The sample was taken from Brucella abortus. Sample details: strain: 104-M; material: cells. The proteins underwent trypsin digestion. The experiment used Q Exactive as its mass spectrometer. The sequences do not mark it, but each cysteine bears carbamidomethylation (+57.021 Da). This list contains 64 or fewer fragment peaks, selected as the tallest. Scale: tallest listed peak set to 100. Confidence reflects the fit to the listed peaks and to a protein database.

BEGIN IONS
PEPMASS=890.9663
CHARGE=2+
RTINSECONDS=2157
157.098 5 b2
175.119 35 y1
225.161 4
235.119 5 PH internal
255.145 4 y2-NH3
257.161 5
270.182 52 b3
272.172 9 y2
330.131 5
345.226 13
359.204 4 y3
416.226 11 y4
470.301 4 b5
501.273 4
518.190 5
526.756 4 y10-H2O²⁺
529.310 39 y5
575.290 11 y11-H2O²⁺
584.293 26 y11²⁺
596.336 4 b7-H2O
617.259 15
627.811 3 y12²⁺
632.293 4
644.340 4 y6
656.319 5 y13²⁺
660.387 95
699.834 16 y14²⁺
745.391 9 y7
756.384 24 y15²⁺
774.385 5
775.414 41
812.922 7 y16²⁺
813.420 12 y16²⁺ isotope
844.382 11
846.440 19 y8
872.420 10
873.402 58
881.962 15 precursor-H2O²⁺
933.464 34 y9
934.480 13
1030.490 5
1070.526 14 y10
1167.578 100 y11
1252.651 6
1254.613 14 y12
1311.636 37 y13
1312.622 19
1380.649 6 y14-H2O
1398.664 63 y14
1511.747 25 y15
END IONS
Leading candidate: GVILSGSPHSTTDIGSPR (0.99)
Monoisotopic mass: 1779.9115 Da
Error: +3.7 ppm
Cleavages seen: 16 of 17
Protein match: GMP synthase [glutamine-hydrolyzing] (guaA, Q577H0)
Protein's organism: Brucella abortus
Observed mass: 1779.918 Da